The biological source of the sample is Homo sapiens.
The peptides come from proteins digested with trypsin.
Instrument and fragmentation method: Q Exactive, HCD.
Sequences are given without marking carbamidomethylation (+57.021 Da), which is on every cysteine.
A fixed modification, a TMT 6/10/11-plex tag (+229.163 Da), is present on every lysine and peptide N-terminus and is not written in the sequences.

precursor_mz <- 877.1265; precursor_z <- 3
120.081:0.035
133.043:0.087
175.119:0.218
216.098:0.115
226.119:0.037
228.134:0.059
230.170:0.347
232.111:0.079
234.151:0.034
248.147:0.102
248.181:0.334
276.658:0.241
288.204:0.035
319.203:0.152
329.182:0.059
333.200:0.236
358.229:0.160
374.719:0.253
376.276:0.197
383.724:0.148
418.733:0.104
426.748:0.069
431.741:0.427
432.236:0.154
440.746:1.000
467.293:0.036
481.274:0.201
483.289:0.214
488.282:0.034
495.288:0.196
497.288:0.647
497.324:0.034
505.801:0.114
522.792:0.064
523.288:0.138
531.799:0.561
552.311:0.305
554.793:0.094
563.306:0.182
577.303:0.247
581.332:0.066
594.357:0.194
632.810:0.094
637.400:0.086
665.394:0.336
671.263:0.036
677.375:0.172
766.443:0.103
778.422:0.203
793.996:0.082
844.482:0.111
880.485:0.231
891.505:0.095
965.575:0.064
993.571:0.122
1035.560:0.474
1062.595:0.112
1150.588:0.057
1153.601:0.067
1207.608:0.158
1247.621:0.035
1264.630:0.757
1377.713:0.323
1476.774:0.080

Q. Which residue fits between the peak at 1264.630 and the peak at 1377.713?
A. A difference of 113.083 is observed; it matches leucine or isoleucine (L/I), residue mass 113.084.

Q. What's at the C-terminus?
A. R, arginine.

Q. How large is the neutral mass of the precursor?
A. In daltons, 2628.358, from (m/z − 1.00728) × 3.

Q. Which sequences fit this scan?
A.
1) QHGITNLCVIGGDGSLTGANIFR | confident

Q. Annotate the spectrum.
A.
mz,ion
120.081,immonium F
133.043,immonium C(cam)
175.119,y1
216.098,internal-TN
228.134,internal-NL
230.170,tag ion
248.147,b2++
276.658,b3++
329.182,internal-ITN
333.200,b4++
358.229,b1
374.719,b5-H2O++
383.724,b5++
431.741,b6-H2O++
432.236,b6-NH3++
440.746,b6++
467.293,a2
488.282,b7-H2O++
495.288,b2
497.288,b7++
552.311,b3
577.303,b8++
637.400,a4
665.394,b4
677.375,y6
766.443,b5
778.422,y7
880.485,b6
891.505,y8
965.575,a7
993.571,b7
1035.560,y10
1150.588,y11
1153.601,b8
1207.608,y12
1264.630,y13
1377.713,y14
1476.774,y15

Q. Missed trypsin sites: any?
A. None.